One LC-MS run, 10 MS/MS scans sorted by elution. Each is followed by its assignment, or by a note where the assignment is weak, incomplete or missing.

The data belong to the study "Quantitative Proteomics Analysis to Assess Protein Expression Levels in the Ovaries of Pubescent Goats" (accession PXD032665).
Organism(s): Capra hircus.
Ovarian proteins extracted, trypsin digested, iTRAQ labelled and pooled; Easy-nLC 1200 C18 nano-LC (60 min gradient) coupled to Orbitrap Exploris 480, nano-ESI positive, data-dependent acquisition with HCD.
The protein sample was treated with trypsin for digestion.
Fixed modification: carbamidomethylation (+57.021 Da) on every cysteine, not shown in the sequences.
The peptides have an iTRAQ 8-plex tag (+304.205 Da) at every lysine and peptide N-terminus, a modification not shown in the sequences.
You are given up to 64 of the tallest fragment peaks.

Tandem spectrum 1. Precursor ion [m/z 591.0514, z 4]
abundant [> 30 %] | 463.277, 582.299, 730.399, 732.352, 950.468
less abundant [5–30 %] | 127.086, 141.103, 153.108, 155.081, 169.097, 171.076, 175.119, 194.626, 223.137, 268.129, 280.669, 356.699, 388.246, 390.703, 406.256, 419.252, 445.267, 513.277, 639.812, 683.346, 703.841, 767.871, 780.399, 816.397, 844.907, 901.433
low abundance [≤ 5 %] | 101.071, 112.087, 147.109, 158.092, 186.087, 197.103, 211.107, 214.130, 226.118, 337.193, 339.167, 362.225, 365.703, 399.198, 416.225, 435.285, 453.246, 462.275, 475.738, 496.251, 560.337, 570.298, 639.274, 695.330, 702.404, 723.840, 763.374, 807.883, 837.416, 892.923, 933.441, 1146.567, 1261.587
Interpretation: not identified

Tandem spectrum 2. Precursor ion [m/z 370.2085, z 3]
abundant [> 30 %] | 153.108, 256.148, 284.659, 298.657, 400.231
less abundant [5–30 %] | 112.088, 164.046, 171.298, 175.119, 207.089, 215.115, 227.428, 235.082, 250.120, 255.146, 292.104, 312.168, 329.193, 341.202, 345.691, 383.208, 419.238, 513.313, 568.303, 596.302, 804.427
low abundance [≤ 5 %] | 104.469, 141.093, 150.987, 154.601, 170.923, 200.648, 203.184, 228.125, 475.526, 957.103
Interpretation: M(+15.99)SGLPGAR, likely
Annotation: [(112.088, "immonium R-NH3"), (175.119, "y1+"), (383.208, "y4-NH3+"), (400.231, "y4+"), (513.313, "y5+"), (568.303, "a3+"), (596.302, "b3+")]

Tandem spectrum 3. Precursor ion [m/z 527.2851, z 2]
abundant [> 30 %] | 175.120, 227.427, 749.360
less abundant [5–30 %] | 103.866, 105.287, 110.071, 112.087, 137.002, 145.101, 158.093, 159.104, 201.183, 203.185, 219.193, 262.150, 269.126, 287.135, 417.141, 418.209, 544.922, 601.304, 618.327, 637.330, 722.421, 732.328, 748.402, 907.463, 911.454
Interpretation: unidentified

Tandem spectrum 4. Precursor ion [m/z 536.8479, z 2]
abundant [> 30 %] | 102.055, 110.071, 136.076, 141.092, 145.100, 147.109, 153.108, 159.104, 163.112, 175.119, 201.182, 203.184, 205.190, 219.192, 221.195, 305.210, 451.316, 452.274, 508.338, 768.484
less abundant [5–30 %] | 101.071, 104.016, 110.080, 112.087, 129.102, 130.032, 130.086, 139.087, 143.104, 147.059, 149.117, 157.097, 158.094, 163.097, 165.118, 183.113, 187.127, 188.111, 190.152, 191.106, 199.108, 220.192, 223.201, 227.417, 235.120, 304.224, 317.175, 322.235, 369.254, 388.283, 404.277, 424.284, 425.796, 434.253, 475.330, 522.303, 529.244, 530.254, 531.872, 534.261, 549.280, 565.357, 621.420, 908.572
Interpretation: no confident match

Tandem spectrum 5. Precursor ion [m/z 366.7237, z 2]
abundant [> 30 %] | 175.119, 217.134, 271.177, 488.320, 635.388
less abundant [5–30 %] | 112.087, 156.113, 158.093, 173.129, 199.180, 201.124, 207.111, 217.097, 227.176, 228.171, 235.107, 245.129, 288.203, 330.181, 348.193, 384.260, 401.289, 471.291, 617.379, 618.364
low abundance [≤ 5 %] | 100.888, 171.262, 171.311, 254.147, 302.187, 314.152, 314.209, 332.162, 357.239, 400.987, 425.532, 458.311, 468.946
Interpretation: none found

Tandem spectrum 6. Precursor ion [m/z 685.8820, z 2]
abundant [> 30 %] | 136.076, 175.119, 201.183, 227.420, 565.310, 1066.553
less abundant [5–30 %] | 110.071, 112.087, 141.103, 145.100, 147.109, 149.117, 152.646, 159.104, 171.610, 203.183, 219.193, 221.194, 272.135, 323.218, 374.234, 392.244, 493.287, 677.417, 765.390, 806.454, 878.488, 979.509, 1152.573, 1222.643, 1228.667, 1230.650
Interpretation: STIAEYLNR, probable
Molecular formula: C53[13C]7H99N16[15N]O19
Annotation: [(112.087, "immonium R-NH3"), (136.076, "immonium Y"), (175.119, "y1+"), (272.135, "y2-NH3+"), (392.244, "b1+"), (493.287, "b2+"), (565.310, "y4+"), (677.417, "b4+"), (765.390, "y6+"), (806.454, "b5+"), (878.488, "y7+"), (979.509, "y8+")]

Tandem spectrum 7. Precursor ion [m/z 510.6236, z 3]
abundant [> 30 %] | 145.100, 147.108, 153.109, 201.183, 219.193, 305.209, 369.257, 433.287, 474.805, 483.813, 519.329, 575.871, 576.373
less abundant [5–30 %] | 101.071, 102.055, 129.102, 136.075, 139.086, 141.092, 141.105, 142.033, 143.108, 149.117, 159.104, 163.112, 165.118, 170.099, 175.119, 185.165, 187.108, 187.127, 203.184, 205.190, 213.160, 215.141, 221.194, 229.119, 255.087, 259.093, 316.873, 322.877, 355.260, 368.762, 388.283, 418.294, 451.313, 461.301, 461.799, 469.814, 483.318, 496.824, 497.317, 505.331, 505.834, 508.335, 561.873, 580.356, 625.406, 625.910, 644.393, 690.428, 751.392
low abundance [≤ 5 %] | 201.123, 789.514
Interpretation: KQTATGCR, unlikely; LSRECEK, unlikely
Annotation for the first candidate: [(101.071, "immonium Q"), (175.119, "y1+"), (305.209, "cleaved tag"), (369.257, "b1++"), (433.287, "b2++"), (474.805, "b3-H2O++"), (483.813, "b3++"), (519.329, "b4++")]

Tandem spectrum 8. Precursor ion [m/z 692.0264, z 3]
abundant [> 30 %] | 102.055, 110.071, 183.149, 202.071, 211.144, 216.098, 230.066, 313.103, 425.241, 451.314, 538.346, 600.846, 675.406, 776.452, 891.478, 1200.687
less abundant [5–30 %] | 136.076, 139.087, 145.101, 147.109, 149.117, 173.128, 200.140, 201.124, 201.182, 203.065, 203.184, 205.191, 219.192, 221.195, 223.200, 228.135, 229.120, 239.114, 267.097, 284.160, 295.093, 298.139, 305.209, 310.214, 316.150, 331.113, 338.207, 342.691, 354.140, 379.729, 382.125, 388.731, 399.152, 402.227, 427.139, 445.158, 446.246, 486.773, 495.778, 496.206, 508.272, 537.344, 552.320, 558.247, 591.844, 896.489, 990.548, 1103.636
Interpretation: no peptide assigned

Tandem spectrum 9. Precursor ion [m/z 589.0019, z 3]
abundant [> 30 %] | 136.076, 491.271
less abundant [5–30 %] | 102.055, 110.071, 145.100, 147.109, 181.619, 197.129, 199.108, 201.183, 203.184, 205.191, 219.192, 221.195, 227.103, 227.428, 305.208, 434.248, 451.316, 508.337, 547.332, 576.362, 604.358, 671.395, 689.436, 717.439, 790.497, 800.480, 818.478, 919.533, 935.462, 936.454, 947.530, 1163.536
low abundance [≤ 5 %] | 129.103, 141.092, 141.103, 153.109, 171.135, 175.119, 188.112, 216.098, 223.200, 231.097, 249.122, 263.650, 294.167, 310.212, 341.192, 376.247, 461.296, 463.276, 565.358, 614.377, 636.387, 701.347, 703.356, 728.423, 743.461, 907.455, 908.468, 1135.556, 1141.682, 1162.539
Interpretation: not identified

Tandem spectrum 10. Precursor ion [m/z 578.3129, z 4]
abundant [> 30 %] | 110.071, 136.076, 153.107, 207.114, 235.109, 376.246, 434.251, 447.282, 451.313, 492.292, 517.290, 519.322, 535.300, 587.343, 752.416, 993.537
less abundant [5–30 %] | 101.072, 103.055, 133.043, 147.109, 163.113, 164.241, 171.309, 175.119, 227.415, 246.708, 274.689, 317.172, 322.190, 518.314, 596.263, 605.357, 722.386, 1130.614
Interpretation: ETVAYLQAHGLTTEGIFR, probable
Molecular formula: C97[13C]7H164N27[15N]O31
Annotation: [(101.072, "immonium Q"), (110.071, "immonium H"), (136.076, "immonium Y"), (175.119, "y1+"), (207.114, "internal AY-CO"), (235.109, "internal AY"), (322.190, "y2+"), (434.251, "b1+"), (492.292, "y4+"), (517.290, "b2-H2O+"), (535.300, "b2+"), (722.386, "y6+"), (993.537, "y9+"), (1130.614, "y10+")]